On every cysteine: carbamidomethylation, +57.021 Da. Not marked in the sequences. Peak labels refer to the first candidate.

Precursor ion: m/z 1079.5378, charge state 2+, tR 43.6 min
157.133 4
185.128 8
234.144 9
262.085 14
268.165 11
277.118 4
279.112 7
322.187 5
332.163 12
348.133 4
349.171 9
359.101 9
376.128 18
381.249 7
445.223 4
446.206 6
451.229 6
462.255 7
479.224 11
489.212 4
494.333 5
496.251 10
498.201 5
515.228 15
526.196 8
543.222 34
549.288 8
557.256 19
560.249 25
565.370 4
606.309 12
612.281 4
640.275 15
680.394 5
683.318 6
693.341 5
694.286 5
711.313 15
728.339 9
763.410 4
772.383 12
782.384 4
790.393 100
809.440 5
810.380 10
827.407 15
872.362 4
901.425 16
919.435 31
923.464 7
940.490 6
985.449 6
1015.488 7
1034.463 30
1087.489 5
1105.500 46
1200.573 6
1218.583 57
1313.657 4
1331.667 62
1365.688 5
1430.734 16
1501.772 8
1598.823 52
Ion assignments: [(157.133, "a2"), (185.128, "b2"), (234.144, "y2"), (262.085, "internal M(+15.99)N"), (268.165, "b3-CH4SO"), (332.163, "b3"), (349.171, "y3"), (376.128, "internal M(+15.99)NN"), (381.249, "internal PAVI"), (446.206, "b4"), (462.255, "y4"), (489.212, "internal LM(+15.99)NN"), (494.333, "internal PAVIL"), (496.251, "b5-CH4SO"), (543.222, "b5-NH3"), (549.288, "y5"), (557.256, "internal PSGSLD"), (560.249, "b5"), (565.370, "internal PAVILA"), (606.309, "y6"), (640.275, "b6-NH3"), (693.341, "y7"), (711.313, "b7-NH3"), (728.339, "b7"), (763.410, "b8-CH4SO"), (772.383, "y8-H2O"), (790.393, "y8"), (810.380, "b8-NH3"), (827.407, "b8"), (901.425, "y9-H2O"), (919.435, "y9"), (923.464, "b9-NH3"), (940.490, "b9"), (1034.463, "y10"), (1087.489, "y11-H2O"), (1105.500, "y11"), (1200.573, "y12-H2O"), (1218.583, "y12"), (1313.657, "y13-H2O"), (1331.667, "y13"), (1430.734, "y14"), (1501.772, "y15"), (1598.823, "y16")]
Match: ALM(+15.99)NNPAVILADEPSGSLDSK
Confidence: 99%
Molecular formula: C91H152N24O34S; Monoisotopic mass: 2157.0623 Da; Mass error: -0.6 ppm; Share of listed intensity explained: 86%; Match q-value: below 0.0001; Order not fixed by the main ion series: A1-L2, S20-K21

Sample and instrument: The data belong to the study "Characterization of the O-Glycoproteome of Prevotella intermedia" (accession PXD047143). Biological source: Prevotella intermedia ATCC 25611 = DSM 20706. Conditions of this sample: strain: ATCC 25611. Protein digestion was performed with trypsin. MS instrument: Orbitrap Fusion Lumos.